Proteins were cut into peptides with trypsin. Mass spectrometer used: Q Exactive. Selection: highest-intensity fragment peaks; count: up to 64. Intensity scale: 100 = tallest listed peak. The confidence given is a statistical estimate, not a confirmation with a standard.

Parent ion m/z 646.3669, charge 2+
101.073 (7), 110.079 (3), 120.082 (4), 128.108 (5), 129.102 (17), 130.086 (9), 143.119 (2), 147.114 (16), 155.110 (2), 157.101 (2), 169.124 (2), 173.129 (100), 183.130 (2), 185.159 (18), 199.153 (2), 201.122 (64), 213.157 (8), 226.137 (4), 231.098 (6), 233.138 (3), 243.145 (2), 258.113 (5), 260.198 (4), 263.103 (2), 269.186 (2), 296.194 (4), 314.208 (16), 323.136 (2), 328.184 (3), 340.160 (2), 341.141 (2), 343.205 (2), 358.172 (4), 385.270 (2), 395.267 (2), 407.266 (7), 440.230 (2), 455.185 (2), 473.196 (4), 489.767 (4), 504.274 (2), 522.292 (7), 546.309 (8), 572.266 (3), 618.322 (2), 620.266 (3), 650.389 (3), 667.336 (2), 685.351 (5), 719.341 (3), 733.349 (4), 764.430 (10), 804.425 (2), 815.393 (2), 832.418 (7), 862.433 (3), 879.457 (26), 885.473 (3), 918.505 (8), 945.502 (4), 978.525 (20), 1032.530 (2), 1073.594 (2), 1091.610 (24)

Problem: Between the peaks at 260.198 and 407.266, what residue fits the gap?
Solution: Here the gap is 147.068, a match for phenylalanine (F) with its residue mass of 147.068.

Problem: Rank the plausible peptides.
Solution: TVLVDNKDFLK - 99%

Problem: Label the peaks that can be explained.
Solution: 173.129 (a2), 201.122 (b2), 879.457 (y7), 1091.610 (y9), 978.525 (y8), 129.102 (y1-H2O), 314.208 (b3), 147.114 (y1), 764.430 (y6), 130.086 (y1-NH3), 546.309 (y9^2+), 407.266 (y3), 522.292 (y4), 489.767 (y8^2+), 473.196 (internal-DNKD), 120.082 (Imm-F), 358.172 (internal-DNK), 296.194 (b3-H2O), 260.198 (y2), 650.389 (y5), 862.433 (y7-NH3), 885.473 (b8), 440.230 (y7^2+), 1073.594 (y9-H2O), 1032.530 (b9), 263.103 (internal-DF), 395.267 (b4-H2O), 243.145 (internal-NK)